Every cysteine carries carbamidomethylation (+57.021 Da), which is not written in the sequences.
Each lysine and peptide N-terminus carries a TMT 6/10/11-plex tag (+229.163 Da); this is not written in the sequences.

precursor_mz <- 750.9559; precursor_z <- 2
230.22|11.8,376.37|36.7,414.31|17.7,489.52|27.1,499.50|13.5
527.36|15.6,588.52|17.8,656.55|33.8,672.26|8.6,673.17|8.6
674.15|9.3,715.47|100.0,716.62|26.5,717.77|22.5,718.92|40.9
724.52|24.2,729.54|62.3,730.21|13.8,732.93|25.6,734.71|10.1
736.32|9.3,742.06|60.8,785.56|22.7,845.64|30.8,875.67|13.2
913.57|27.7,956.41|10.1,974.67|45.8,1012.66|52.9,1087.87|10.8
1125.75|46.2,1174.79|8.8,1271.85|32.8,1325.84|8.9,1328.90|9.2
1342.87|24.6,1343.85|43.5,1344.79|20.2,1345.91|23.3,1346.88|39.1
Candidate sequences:
  PSLEEQVIK	0.99
Modified residues: only the fixed ones
Matched intensity: 46%
Source protein: Kinectin (Ktn1, Q61595)
Taxon: Mus musculus
Precursor neutral mass: 1499.897 Da
Explained peaks:
  376.37 y1
  414.31 b2
  489.52 y2
  499.50 a3
  527.36 b3
  588.52 y3
  656.55 b4
  716.62 y4
  742.06 precursor-H2O++
  785.56 b5
  845.64 y5
  913.57 b6
  974.67 y6
  1012.66 b7
  1087.87 y7
  1125.75 b8
  1174.79 y8

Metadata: Taxon: Mus musculus. Recorded for this sample: strain: Diversity Outbred; material: heart; mixed in run: 10 mice of ages 6, 12 and 18 months, both sexes. Digested with trypsin. The spectra come from Orbitrap Fusion, and fragmentation was by CID. MS2 resolution: low (0.5 m/z tolerance).